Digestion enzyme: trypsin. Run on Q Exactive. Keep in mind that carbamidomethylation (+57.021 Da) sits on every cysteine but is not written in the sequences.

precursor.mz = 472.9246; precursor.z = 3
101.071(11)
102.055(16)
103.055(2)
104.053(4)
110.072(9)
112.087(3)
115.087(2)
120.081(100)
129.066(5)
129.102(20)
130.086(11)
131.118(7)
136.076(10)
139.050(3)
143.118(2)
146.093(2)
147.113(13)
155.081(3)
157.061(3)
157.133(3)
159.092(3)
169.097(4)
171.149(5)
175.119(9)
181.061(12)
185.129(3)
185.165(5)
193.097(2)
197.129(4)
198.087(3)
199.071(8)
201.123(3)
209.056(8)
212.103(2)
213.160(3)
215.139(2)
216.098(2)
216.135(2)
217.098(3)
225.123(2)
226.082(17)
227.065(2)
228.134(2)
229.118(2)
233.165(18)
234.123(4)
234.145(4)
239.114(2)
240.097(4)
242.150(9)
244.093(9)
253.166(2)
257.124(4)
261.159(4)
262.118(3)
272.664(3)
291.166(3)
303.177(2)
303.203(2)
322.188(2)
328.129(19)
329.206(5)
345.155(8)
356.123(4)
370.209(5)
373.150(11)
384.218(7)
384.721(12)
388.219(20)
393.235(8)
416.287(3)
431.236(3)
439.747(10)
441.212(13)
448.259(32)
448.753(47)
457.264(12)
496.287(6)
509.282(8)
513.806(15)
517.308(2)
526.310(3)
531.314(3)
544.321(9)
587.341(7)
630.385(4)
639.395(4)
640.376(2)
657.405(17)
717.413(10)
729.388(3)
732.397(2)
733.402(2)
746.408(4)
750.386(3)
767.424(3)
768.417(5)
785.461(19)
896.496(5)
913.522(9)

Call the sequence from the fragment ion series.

The precursor has m/z 472.9246 and charge 3+, which gives a neutral mass of 1415.752 Da.

y series, read from the C-terminus, beginning at water plus a proton (19.018):
y1 147.113: +128.095 = K
y2 234.145: +87.032 = S
y3 291.166: +57.021 = G
y4 388.219: +97.053 = P
y5 544.321: +156.102 = R
y6 657.405: +113.084 = L/I
y7 785.461: +128.056 = Q
y8 913.522: +128.061 = Q
What remains between the final y ion and the whole peptide (MH+)? 503.24 = a stretch of undetermined residues

Result: [503.24]QQLRPGSK, incomplete where a mass is shown. Leu and Ile weigh the same, so both are written L.

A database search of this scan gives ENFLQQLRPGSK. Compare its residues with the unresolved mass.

ENFL weighs 503.238, for the gap of 503.24.
The whole peptide comes to 1415.752 Da, against 1415.752 measured.

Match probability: 0.99
Peak labels: 101.071 is Imm-Q | 102.055 is a1 | 112.087 is Imm-R-NH3 | 120.081 is Imm-F | 129.102 is y1-H2O | 130.086 is y1-NH3 | 147.113 is y1 | 155.081 is internal PG | 216.098 is a2 | 216.135 is y2-H2O | 226.082 is b2-H2O | 227.065 is b2-NH3 | 233.165 is internal FL-CO | 234.123 is internal NF-CO | 234.145 is y2 | 242.150 is internal LQ | 244.093 is b2 | 257.124 is internal QQ | 261.159 is internal FL | 262.118 is internal NF | 272.664 is y5 2+ | 291.166 is y3 | 329.206 is y6 2+ | 370.209 is y4-H2O | 373.150 is b3-H2O | 384.721 is y7-NH3 2+ | 388.219 is y4 | 393.235 is y7 2+ | 448.259 is y8-H2O 2+ | 448.753 is y8-NH3 2+ | 457.264 is y8 2+ | 513.806 is y9 2+ | 526.310 is y5-H2O | 544.321 is y5 | 587.341 is y10 2+ | 639.395 is y6-H2O | 640.376 is y6-NH3 | 657.405 is y6 | 785.461 is y7 | 896.496 is y8-NH3 | 913.522 is y8